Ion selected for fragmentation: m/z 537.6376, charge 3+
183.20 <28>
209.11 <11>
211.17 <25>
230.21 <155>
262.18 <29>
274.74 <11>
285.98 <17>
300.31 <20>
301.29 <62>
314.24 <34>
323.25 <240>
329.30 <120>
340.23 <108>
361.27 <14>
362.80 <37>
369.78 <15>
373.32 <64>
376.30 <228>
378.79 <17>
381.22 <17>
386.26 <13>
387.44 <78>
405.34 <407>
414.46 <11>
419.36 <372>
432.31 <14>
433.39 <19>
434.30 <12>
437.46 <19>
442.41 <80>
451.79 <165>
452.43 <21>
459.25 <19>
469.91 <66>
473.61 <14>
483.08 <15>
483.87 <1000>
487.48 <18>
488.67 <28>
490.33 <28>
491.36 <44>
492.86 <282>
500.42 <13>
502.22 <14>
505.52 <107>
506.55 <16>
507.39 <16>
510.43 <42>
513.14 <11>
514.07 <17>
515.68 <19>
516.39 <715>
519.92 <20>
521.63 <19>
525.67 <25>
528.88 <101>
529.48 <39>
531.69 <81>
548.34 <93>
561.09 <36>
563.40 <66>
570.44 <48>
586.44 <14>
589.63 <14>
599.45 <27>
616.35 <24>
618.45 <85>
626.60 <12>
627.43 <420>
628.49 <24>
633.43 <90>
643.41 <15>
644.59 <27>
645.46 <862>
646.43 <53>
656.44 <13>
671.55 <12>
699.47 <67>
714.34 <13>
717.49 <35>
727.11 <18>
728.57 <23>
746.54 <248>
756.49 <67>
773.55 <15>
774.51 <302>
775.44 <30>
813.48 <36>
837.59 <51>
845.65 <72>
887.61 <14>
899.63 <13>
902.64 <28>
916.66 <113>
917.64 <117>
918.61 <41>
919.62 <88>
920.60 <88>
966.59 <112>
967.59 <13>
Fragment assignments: y1+ = 376.30, y2+ = 491.36, y3+ = 548.34, y4+ = 645.46, y4++ = 323.25, y5+ = 774.51, y7++ = 492.86, b2+ = 490.33, b3+ = 627.43, b4++ = 362.80, b5+ = 837.59, b5++ = 419.36, b6+ = 966.59, b6++ = 483.87, b9++ = 618.45, y5-H2O+ = 756.49, a3+ = 599.45, precursor-H2O+++ = 531.69, y4+ isotope = 646.43, y5+ isotope = 775.44, b6+ isotope = 967.59
Peptide: (+229.16)-LM(+15.99)HPIEPGDK(+229.16)
Posterior probability: 99%
Next best: none in contention
Calculated mass: 1609.8904 Da
Precursor error: +0.4 ppm
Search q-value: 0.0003
Protein's organism: Homo sapiens
Neutral mass: 1609.891 Da
Order not shown by the fragments: L1-M2

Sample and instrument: The origin of the sample is Homo sapiens. Experimental condition: run type: fraction series; strain: Jurkat; material: cells; health: T-cell acute lymphoblastic leukemia cell line; time: 4 hours; tmt channels: vehicle (DMSO) x3, ALV1 1 µM, ALV2 1 µM; fraction: 13. Proteolysis was carried out with trypsin. Acquired on Orbitrap Fusion Lumos with CID. Low-resolution MS/MS; allow 0.5 m/z on fragment masses.